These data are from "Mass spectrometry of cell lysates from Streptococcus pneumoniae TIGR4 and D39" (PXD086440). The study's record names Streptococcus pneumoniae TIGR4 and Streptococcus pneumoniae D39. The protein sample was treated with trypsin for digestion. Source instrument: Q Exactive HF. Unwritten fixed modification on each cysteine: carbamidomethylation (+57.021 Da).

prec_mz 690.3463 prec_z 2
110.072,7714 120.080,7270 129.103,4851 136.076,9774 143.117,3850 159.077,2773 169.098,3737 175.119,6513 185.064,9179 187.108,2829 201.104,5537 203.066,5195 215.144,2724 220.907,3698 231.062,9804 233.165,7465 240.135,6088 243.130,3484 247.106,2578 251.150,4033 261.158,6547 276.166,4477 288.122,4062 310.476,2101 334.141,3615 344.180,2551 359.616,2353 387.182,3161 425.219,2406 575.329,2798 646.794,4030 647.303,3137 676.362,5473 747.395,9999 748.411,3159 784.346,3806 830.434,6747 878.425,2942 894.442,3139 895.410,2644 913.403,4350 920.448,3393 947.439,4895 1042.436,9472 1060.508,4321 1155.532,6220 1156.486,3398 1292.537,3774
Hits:
1. VSAEVM(+15.99)ATAESLR [0.99]
PTMs: oxidation on M6
Molecular formula: C56H98N16O22S
Calculated mass: 1378.6762 Da
Error: +1.3 ppm
Intensity explained: 21%
Backbone bonds with an ion: 6 of 12
Neutral mass: 1378.678 Da
Residues whose order the peaks leave open: V1-S2, A3-E4, T8-L12
Annotation: b2-H2O = 169.098; y1 = 175.119; b2 = 187.108; b3-H2O = 240.135; b4 = 387.182; y6 = 676.362; y7 = 747.395; y8-CH4SO = 830.434; y8 = 894.442